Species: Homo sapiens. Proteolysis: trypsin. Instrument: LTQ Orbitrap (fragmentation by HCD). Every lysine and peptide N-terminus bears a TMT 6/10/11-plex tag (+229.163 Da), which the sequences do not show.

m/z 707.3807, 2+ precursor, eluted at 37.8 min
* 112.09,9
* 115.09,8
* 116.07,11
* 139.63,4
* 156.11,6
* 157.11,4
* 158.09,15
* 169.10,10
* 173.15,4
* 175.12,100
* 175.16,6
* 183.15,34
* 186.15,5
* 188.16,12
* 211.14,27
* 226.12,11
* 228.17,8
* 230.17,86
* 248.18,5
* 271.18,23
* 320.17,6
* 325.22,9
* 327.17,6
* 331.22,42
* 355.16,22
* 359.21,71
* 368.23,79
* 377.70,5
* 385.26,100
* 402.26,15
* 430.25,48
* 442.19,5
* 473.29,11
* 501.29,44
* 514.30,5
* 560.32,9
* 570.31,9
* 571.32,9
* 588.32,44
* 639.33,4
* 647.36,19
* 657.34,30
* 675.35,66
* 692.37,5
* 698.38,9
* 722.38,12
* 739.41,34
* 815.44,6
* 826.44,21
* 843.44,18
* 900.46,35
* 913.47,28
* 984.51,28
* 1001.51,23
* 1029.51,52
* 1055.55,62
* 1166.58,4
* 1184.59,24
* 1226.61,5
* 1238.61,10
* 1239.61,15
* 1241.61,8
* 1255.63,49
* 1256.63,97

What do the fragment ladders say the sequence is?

Taking the precursor at m/z 707.3807 with its charge of 2+, we get a neutral mass of 1412.747 Da.

y-ion series, C-terminus onward, starting at 19.018 (water plus a proton):
y1 175.12: +156.10 = R
y3 385.26: +210.14 = a gap that could be L/I + P
y4 514.30: +129.04 = E
y5 571.32: +57.02 = G
y7 739.41: +168.09 = a gap that could be A + P
y8 826.44: +87.03 = S
y9 913.47: +87.03 = S
y10 984.51: +71.04 = A
y11 1055.55: +71.04 = A
Remaining mass between the last y ion and MH+: 358.20 = E with the terminal +229.16

b series, read from the N-terminus, beginning at a proton (1.007):
b1 359.21: +358.20 = E with the terminal +229.16
b2 430.25: +71.04 = A
b3 501.29: +71.04 = A
b4 588.32: +87.03 = S
b5 675.35: +87.03 = S
b7 843.44: +168.09 = a gap that could be A + P
b8 900.46: +57.02 = G
b9 1029.51: +129.05 = E
From the last b ion to the whole peptide (MH+ - H2O): 366.23 = residues not identified by this step

Reading, N- to C-terminus: EAASS<gap 168.09>GE<gap 210.14>R (unresolved stretches are given as masses).

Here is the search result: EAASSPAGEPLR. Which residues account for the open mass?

Gap 168.09 -> PA (168.090)
Gap 210.14 -> PL (210.137)
Total: 1412.746 Da calculated, 1412.747 Da from the precursor.

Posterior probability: 0.99
Peak annotations: 112.09 -> imm. R-NH3 | 157.11 -> y1-H2O | 158.09 -> y1-NH3 | 169.10 -> int(PA) | 175.12 -> y1 | 183.15 -> int(PL-CO) | 211.14 -> int(PL) | 226.12 -> int(PAG) | 230.17 -> whole tag | 271.18 -> y2-NH3 | 331.22 -> a1 | 355.16 -> int(PAGE) | 359.21 -> b1 | 368.23 -> y3-NH3 | 385.26 -> y3 | 402.26 -> a2 | 430.25 -> b2 | 473.29 -> a3 | 501.29 -> b3 | 514.30 -> y4 | 560.32 -> a4 | 570.31 -> b4-H2O | 571.32 -> y5 | 588.32 -> b4 | 647.36 -> a5 | 657.34 -> b5-H2O | 675.35 -> b5 | 698.38 -> p-H2O++ | 722.38 -> y7-NH3 | 739.41 -> y7 | 815.44 -> a7 | 826.44 -> y8 | 843.44 -> b7 | 900.46 -> b8 | 913.47 -> y9 | 984.51 -> y10 | 1001.51 -> a9 | 1029.51 -> b9 | 1055.55 -> y11